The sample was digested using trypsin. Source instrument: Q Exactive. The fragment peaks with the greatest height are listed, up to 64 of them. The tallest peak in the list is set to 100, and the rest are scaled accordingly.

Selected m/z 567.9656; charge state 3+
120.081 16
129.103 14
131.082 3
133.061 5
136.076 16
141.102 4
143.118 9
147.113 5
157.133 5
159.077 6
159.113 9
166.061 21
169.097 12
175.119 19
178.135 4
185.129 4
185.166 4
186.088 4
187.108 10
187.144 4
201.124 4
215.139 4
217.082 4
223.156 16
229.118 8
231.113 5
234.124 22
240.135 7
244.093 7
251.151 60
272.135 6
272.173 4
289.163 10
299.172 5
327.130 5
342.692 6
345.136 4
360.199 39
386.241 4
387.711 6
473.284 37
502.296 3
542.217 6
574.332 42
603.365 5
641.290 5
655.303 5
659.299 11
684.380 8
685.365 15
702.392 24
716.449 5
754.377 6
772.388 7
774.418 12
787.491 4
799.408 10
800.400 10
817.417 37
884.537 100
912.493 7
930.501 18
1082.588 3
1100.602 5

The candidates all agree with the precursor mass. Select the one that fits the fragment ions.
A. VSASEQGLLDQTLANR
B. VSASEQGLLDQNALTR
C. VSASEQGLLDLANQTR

A

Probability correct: 99%
Peak labels:
175.119 y1
289.163 y2
360.199 y3
473.284 y4
574.332 y5
702.392 y6
817.417 y7
930.501 y8
1100.602 y10
187.108 b2
659.299 b7
772.388 b8
272.135 y2-NH3
684.380 y6-H2O
685.365 y6-NH3
342.692 y6-H2O^2
799.408 y7-H2O
912.493 y8-H2O
1082.588 y10-H2O
169.097 b2-H2O
240.135 b3-H2O
641.290 b7-H2O
754.377 b8-H2O
159.113 a2
131.082 int. SA-CO
157.133 int. LA-CO
159.077 int. SA
185.129 int. LA
186.088 int. QG
187.144 int. TL-CO
201.124 int. LD-CO
215.139 int. TL
217.082 int. SE
229.118 int. LD
244.093 int. DQ
299.172 int. QGL